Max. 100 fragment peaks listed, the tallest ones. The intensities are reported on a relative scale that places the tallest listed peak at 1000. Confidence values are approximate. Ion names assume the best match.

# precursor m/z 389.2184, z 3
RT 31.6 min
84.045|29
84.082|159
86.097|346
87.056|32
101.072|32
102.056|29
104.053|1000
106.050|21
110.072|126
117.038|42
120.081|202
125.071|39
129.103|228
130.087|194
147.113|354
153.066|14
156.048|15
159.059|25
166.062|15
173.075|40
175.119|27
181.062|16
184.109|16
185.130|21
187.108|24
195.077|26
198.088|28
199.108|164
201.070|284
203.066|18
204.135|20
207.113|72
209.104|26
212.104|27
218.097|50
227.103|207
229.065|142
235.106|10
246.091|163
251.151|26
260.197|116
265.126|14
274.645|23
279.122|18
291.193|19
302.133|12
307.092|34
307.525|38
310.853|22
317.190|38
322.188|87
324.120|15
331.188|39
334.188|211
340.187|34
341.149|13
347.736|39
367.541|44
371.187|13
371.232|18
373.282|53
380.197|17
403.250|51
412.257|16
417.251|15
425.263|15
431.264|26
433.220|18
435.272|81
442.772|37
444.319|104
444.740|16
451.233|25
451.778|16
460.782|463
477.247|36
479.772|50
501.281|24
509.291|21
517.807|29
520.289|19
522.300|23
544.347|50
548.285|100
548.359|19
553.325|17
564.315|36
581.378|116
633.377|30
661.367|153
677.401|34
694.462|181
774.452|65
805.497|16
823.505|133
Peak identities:
104.053	imm. M
460.782	y8++
147.113	y1+
86.097	imm. L/I
129.103	y1-H2O+
227.103	int PE
130.087	y1-NH3+
694.462	y6+
199.108	int PE-CO
246.091	b2+
84.082	imm. K-NH3
661.367	int PELHAL
229.065	b2-NH3+
823.505	y7+
110.072	imm. H
260.197	y2+
581.378	y5+
444.319	y4+
548.285	int PELHA
322.188	int LHA
435.272	int LHAL
373.282	y3+
403.250	y7-H2O++
218.097	a2+
347.736	y6++
307.525	y8+++
477.247	int PELH
340.187	int PEL
87.056	imm. N
102.056	imm. E
517.807	y9++
84.045	imm. E-H2O
212.104	int NP
251.151	int LH
209.104	int HA
451.233	int ELHA
509.291	y9-NH3++
185.130	int AL
291.193	y5++
380.197	int ELH
412.257	y7++
805.497	y7-H2O+
451.778	y8-H2O++
184.109	int NP-CO
341.149	int NPE
Top hit: MNPELHALIK [almost certain, 99%]
Mods: none; Precursor mass error: +0.7 ppm; Share of listed intensity explained: 73%; Backbone bonds with an ion: 9 of 9; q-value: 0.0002; From protein: DUF1778 domain-containing protein (GPY51_05535, A0A6L9JPL8); Residues: 12-21; Observed mass: 1164.633 Da; Order not fixed by the main ion series: none

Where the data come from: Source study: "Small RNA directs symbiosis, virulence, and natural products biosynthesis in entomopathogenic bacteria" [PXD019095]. The sample under study is from Photorhabdus laumondii. Enzymatic digestion was performed using trypsin. MS used: Q Exactive.